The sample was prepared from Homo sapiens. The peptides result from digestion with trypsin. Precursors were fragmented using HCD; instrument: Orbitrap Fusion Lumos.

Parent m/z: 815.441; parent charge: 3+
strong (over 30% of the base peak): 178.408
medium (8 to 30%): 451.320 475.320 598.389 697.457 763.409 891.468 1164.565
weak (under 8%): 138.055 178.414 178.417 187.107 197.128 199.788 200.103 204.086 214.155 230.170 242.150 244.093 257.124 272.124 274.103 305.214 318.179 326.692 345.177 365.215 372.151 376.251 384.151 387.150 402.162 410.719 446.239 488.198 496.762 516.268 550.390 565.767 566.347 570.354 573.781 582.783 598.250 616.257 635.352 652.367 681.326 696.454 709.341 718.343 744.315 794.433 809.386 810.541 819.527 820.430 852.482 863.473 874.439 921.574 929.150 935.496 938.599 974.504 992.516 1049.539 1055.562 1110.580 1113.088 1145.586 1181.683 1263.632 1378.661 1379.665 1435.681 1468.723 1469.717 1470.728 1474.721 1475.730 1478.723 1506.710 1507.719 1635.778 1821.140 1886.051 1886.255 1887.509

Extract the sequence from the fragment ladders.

Precursor m/z 815.441 at 3+ works out to 2443.301 Da neutral mass.

Take water plus a proton (19.018) as the start and read the y series from the C-terminus:
y1 451.320: +432.302 = K(+304.21)
y2 598.389: +147.069 = F
y3 697.457: +99.068 = V
y4 810.541: +113.084 = L/I
y5 938.599: +128.058 = Q
y(n) 1181.683: +243.084 = a gap, perhaps D + Q, or E + N, or G + W
Spacing between the final y ion and MH+: 1262.63 = residues left unassigned

The b-ion series, read from the N-terminus, with a start of 1.007 (one proton):
b1 376.251: +375.244 = A with the terminal +304.21
b2 475.320: +99.069 = V
b3 635.352: +160.032 = C(+57.02)
b4 763.409: +128.057 = Q
b5 820.430: +57.021 = G
b6 891.468: +71.038 = A
b7 992.516: +101.048 = T
b8 1049.539: +57.023 = G
b9 1164.565: +115.026 = D
b10 1263.632: +99.067 = V
b11 1378.661: +115.029 = D
b12 1435.681: +57.020 = G
b13 1506.710: +71.029 = A

The peptide [TMTpro]-AVC[Carbamidomethyl]QGATGDVDGAQIVFK[TMTpro] is the match, with a theoretical mass of 2443.303 Da. The mass differences alone cannot distinguish L from I.

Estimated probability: 99%
Identified fragments:
* 451.320 = y1
* 598.389 = y2
* 697.457 = y3
* 810.541 = y4
* 938.599 = y5
* 1181.683 = y8
* 376.251 = b1
* 475.320 = b2
* 635.352 = b3
* 763.409 = b4
* 820.430 = b5
* 891.468 = b6
* 992.516 = b7
* 1049.539 = b8
* 1164.565 = b9
* 1263.632 = b10
* 1378.661 = b11
* 1435.681 = b12
* 1506.710 = b13
* 921.574 = y5-NH3
* 874.439 = b6-NH3
* 974.504 = b7-H2O
* 863.473 = a6
* 1478.723 = a13
* 200.103 = AQ internal
* 214.155 = QI-CO internal
* 242.150 = QI internal
* 244.093 = DGA internal
* 257.124 = QGA internal
* 272.124 = GDV internal
* 274.103 = TGD internal
* 372.151 = DGAQ internal
* 387.150 = GDVD internal
* 305.214 = cleaved tag
* 1379.665 = b11 isotope